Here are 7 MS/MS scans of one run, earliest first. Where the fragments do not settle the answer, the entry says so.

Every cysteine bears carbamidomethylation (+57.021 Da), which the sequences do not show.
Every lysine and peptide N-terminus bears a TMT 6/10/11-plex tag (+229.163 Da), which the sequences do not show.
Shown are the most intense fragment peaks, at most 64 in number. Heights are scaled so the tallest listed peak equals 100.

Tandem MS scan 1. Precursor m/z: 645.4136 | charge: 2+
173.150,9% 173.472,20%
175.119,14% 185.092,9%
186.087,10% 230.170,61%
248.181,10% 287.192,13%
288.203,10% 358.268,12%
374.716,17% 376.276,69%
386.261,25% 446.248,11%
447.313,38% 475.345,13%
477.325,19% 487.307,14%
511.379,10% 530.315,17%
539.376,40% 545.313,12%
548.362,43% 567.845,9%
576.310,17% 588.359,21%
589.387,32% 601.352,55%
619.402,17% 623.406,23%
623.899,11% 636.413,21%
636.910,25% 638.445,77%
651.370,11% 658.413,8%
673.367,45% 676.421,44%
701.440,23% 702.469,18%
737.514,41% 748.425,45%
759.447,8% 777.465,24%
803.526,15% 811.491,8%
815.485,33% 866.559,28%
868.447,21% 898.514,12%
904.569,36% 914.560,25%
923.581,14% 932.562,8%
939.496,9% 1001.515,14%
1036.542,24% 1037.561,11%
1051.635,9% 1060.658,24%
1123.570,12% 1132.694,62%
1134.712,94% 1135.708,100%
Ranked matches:
* GVGTTVAVK: 35%
Assignments:
173.150,9% [?] 173.472,20% [?]
175.119,14% [?] 185.092,9% [?]
186.087,10% [?] 230.170,61% [intact tag]
248.181,10% [?] 287.192,13% [b1]
288.203,10% [?] 358.268,12% [a2]
374.716,17% [?] 376.276,69% [y1]
386.261,25% [b2] 446.248,11% [?]
447.313,38% [?] 475.345,13% [y2]
477.325,19% [?] 487.307,14% [?]
511.379,10% [?] 530.315,17% [?]
539.376,40% [?] 545.313,12% [?]
548.362,43% [?] 567.845,9% [?]
576.310,17% [?] 588.359,21% [?]
589.387,32% [?] 601.352,55% [?]
619.402,17% [?] 623.406,23% [?]
623.899,11% [?] 636.413,21% [p-H2O 2+]
636.910,25% [p-H2O 2+ iso1] 638.445,77% [?]
651.370,11% [?] 658.413,8% [?]
673.367,45% [?] 676.421,44% [?]
701.440,23% [?] 702.469,18% [?]
737.514,41% [?] 748.425,45% [?]
759.447,8% [?] 777.465,24% [?]
803.526,15% [?] 811.491,8% [?]
815.485,33% [b7] 866.559,28% [?]
868.447,21% [?] 898.514,12% [?]
904.569,36% [y7] 914.560,25% [b8]
923.581,14% [?] 932.562,8% [?]
939.496,9% [?] 1001.515,14% [?]
1036.542,24% [?] 1037.561,11% [?]
1051.635,9% [?] 1060.658,24% [?]
1123.570,12% [?] 1132.694,62% [?]
1134.712,94% [?] 1135.708,100% [?]

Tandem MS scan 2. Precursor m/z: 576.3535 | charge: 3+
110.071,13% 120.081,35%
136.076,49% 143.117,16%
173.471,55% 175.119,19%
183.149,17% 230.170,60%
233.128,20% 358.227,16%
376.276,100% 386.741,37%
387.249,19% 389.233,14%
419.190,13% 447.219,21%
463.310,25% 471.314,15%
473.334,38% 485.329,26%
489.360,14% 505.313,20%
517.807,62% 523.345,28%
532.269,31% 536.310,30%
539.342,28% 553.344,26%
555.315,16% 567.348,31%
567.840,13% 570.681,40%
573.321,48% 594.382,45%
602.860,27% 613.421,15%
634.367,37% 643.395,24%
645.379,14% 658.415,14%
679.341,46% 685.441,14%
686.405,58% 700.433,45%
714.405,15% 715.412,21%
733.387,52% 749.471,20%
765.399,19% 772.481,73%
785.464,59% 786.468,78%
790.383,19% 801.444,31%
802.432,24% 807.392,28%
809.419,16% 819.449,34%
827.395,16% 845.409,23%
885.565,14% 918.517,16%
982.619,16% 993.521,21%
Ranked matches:
* KGEFNVAFK: 60%
Assignments:
110.071,13% [?] 120.081,35% [imm F]
136.076,49% [?] 143.117,16% [?]
173.471,55% [?] 175.119,19% [?]
183.149,17% [?] 230.170,60% [intact tag]
233.128,20% [?] 358.227,16% [?]
376.276,100% [y1] 386.741,37% [?]
387.249,19% [b3 2+] 389.233,14% [?]
419.190,13% [?] 447.219,21% [?]
463.310,25% [?] 471.314,15% [?]
473.334,38% [?] 485.329,26% [?]
489.360,14% [?] 505.313,20% [?]
517.807,62% [b5 2+] 523.345,28% [y2]
532.269,31% [?] 536.310,30% [?]
539.342,28% [?] 553.344,26% [?]
555.315,16% [?] 567.348,31% [b6 2+]
567.840,13% [?] 570.681,40% [p-NH3 3+]
573.321,48% [?] 594.382,45% [y3]
602.860,27% [b7 2+] 613.421,15% [?]
634.367,37% [?] 643.395,24% [?]
645.379,14% [?] 658.415,14% [?]
679.341,46% [?] 685.441,14% [?]
686.405,58% [?] 700.433,45% [?]
714.405,15% [?] 715.412,21% [?]
733.387,52% [?] 749.471,20% [?]
765.399,19% [?] 772.481,73% [?]
785.464,59% [?] 786.468,78% [?]
790.383,19% [?] 801.444,31% [?]
802.432,24% [?] 807.392,28% [?]
809.419,16% [?] 819.449,34% [?]
827.395,16% [?] 845.409,23% [?]
885.565,14% [?] 918.517,16% [?]
982.619,16% [?] 993.521,21% [?]

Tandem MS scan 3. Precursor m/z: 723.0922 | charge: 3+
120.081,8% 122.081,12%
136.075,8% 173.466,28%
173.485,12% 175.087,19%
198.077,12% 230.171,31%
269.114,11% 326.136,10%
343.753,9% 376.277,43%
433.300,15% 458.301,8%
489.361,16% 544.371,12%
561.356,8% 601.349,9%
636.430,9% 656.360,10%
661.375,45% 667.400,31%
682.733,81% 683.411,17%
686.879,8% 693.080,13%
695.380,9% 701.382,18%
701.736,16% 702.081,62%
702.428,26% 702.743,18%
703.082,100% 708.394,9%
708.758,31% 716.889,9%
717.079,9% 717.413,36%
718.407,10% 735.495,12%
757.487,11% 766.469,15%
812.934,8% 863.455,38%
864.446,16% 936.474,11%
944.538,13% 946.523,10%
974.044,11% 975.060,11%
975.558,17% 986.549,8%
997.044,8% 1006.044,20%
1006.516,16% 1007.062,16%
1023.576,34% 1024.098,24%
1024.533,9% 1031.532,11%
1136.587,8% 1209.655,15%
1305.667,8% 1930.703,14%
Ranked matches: no reliable match

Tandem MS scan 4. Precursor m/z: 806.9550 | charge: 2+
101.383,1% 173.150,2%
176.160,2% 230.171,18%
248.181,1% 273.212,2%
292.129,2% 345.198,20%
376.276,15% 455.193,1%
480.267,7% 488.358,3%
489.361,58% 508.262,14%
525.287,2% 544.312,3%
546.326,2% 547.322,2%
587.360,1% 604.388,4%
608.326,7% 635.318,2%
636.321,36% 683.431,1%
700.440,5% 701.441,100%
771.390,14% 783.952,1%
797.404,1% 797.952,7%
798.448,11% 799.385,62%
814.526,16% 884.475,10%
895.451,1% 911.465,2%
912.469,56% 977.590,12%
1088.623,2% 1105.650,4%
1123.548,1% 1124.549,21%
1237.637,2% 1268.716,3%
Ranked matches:
* DYQYIPDLK: 99%
Protein match: Pherophorin domain-containing protein (CHLRE_12g546800v5, A0A2K3D6G6)
Assignments:
101.383,1% [?] 173.150,2% [?]
176.160,2% [?] 230.171,18% [intact tag]
248.181,1% [?] 273.212,2% [?]
292.129,2% [internal YQ] 345.198,20% [b1]
376.276,15% [y1] 455.193,1% [internal YQY]
480.267,7% [a2] 488.358,3% [?]
489.361,58% [y2] 508.262,14% [b2]
525.287,2% [?] 544.312,3% [?]
546.326,2% [?] 547.322,2% [?]
587.360,1% [y3-NH3] 604.388,4% [y3]
608.326,7% [a3] 635.318,2% [?]
636.321,36% [b3] 683.431,1% [y4-H2O]
700.440,5% [?] 701.441,100% [y4]
771.390,14% [a4] 783.952,1% [?]
797.404,1% [?] 797.952,7% [p-H2O 2+]
798.448,11% [p-NH3 2+] 799.385,62% [b4]
814.526,16% [y5] 884.475,10% [a5]
895.451,1% [b5-NH3] 911.465,2% [?]
912.469,56% [b5] 977.590,12% [y6]
1088.623,2% [y7-NH3] 1105.650,4% [y7]
1123.548,1% [?] 1124.549,21% [b7]
1237.637,2% [b8] 1268.716,3% [y8]

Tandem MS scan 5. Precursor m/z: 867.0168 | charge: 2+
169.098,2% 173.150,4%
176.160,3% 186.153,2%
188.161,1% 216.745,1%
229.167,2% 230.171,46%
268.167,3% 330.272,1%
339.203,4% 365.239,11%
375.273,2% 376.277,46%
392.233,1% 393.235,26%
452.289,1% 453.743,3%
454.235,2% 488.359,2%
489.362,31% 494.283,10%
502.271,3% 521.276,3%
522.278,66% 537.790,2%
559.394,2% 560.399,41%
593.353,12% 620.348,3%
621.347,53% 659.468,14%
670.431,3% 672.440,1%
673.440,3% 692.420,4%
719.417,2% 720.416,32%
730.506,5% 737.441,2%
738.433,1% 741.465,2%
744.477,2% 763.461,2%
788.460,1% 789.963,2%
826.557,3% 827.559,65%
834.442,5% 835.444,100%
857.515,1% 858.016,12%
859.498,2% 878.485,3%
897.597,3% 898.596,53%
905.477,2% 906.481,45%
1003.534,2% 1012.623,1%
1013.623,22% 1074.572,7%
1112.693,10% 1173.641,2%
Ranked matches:
* YEVVDAPAVALK: 99%
Protein match: Pherophorin domain-containing protein (CHLRE_12g506750v5, A0A2K3D2V8)
Assignments:
169.098,2% [internal AP] 173.150,4% [?]
176.160,3% [?] 186.153,2% [?]
188.161,1% [?] 216.745,1% [?]
229.167,2% [?] 230.171,46% [intact tag]
268.167,3% [internal PAV] 330.272,1% [?]
339.203,4% [internal APAV] 365.239,11% [a1]
375.273,2% [?] 376.277,46% [y1]
392.233,1% [?] 393.235,26% [b1]
452.289,1% [internal PAVAL] 453.743,3% [?]
454.235,2% [?] 488.359,2% [?]
489.362,31% [y2] 494.283,10% [a2]
502.271,3% [?] 521.276,3% [?]
522.278,66% [b2] 537.790,2% [?]
559.394,2% [?] 560.399,41% [y3]
593.353,12% [a3] 620.348,3% [?]
621.347,53% [b3] 659.468,14% [y4]
670.431,3% [?] 672.440,1% [?]
673.440,3% [?] 692.420,4% [a4]
719.417,2% [?] 720.416,32% [b4]
730.506,5% [y5] 737.441,2% [?]
738.433,1% [?] 741.465,2% [?]
744.477,2% [?] 763.461,2% [?]
788.460,1% [?] 789.963,2% [?]
826.557,3% [?] 827.559,65% [y6]
834.442,5% [?] 835.444,100% [b5]
857.515,1% [?] 858.016,12% [p-H2O 2+]
859.498,2% [?] 878.485,3% [a6]
897.597,3% [?] 898.596,53% [y7]
905.477,2% [?] 906.481,45% [b6]
1003.534,2% [b7] 1012.623,1% [?]
1013.623,22% [y8] 1074.572,7% [b8]
1112.693,10% [y9] 1173.641,2% [b9]

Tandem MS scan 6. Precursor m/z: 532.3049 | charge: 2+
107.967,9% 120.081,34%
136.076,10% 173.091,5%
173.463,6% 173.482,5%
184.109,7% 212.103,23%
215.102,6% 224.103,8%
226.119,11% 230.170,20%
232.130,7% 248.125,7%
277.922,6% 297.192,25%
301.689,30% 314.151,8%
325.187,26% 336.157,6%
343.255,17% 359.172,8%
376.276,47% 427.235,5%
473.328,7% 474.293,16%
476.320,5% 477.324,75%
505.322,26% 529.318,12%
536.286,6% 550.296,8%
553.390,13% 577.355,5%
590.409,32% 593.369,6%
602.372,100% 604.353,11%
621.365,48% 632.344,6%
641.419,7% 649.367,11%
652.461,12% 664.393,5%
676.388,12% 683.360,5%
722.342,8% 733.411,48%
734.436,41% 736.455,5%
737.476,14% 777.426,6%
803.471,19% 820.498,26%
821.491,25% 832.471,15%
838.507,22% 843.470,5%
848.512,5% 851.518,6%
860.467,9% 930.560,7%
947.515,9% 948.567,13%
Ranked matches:
* GELFGVNV: 70%
Assignments:
107.967,9% [?] 120.081,34% [imm F]
136.076,10% [?] 173.091,5% [?]
173.463,6% [?] 173.482,5% [?]
184.109,7% [?] 212.103,23% [?]
215.102,6% [y2-NH3] 224.103,8% [?]
226.119,11% [?] 230.170,20% [intact tag]
232.130,7% [y2] 248.125,7% [?]
277.922,6% [?] 297.192,25% [?]
301.689,30% [?] 314.151,8% [?]
325.187,26% [?] 336.157,6% [?]
343.255,17% [?] 359.172,8% [?]
376.276,47% [?] 427.235,5% [?]
473.328,7% [?] 474.293,16% [?]
476.320,5% [?] 477.324,75% [?]
505.322,26% [?] 529.318,12% [b3]
536.286,6% [?] 550.296,8% [?]
553.390,13% [?] 577.355,5% [?]
590.409,32% [?] 593.369,6% [?]
602.372,100% [?] 604.353,11% [?]
621.365,48% [?] 632.344,6% [?]
641.419,7% [?] 649.367,11% [?]
652.461,12% [?] 664.393,5% [?]
676.388,12% [b4] 683.360,5% [?]
722.342,8% [?] 733.411,48% [b5]
734.436,41% [?] 736.455,5% [?]
737.476,14% [?] 777.426,6% [y7]
803.471,19% [?] 820.498,26% [?]
821.491,25% [?] 832.471,15% [b6]
838.507,22% [?] 843.470,5% [?]
848.512,5% [?] 851.518,6% [?]
860.467,9% [?] 930.560,7% [?]
947.515,9% [?] 948.567,13% [?]

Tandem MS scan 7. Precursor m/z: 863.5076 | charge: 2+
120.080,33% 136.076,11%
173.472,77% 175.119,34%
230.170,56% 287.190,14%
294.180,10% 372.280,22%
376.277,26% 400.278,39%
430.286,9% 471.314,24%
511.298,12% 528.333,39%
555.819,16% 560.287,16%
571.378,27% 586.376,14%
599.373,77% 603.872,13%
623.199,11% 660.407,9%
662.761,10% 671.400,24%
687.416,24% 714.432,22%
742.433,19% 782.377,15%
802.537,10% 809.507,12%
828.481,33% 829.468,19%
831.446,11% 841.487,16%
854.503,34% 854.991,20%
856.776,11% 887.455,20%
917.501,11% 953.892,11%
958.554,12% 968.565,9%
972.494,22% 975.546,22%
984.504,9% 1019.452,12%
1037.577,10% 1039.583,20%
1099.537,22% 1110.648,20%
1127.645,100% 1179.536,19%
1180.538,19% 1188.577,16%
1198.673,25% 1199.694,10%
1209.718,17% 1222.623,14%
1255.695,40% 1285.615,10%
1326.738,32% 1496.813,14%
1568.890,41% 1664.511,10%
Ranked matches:
* GLAGAPLTEAVAASLR: 99%
Protein match: ABC transporter domain-containing protein (CHLRE_17g721000v5, A0A2K3CQA6)
Assignments:
120.080,33% [?] 136.076,11% [?]
173.472,77% [?] 175.119,34% [y1]
230.170,56% [intact tag] 287.190,14% [b1]
294.180,10% [?] 372.280,22% [a2]
376.277,26% [?] 400.278,39% [b2]
430.286,9% [?] 471.314,24% [b3]
511.298,12% [?] 528.333,39% [b4]
555.819,16% [y11-NH3 2+] 560.287,16% [?]
571.378,27% [a5] 586.376,14% [?]
599.373,77% [b5] 603.872,13% [?]
623.199,11% [?] 660.407,9% [?]
662.761,10% [?] 671.400,24% [?]
687.416,24% [y7] 714.432,22% [?]
742.433,19% [?] 782.377,15% [?]
802.537,10% [?] 809.507,12% [b7]
828.481,33% [?] 829.468,19% [?]
831.446,11% [?] 841.487,16% [?]
854.503,34% [p-H2O 2+] 854.991,20% [p-NH3 2+]
856.776,11% [?] 887.455,20% [?]
917.501,11% [y9] 953.892,11% [?]
958.554,12% [?] 968.565,9% [?]
972.494,22% [?] 975.546,22% [?]
984.504,9% [?] 1019.452,12% [?]
1037.577,10% [?] 1039.583,20% [b9]
1099.537,22% [?] 1110.648,20% [b10]
1127.645,100% [y11] 1179.536,19% [?]
1180.538,19% [?] 1188.577,16% [?]
1198.673,25% [y12] 1199.694,10% [?]
1209.718,17% [b11] 1222.623,14% [?]
1255.695,40% [y13] 1285.615,10% [?]
1326.738,32% [y14] 1496.813,14% [?]
1568.890,41% [?] 1664.511,10% [?]

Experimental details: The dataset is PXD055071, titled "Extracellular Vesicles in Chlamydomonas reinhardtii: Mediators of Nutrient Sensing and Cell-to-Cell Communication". The sample was obtained from Chlamydomonas reinhardtii. Sample details: material: extracellular vesicles from culture medium. The proteins were cleaved with trypsin. Peptides were fragmented with HCD and the spectra were recorded on Orbitrap Fusion.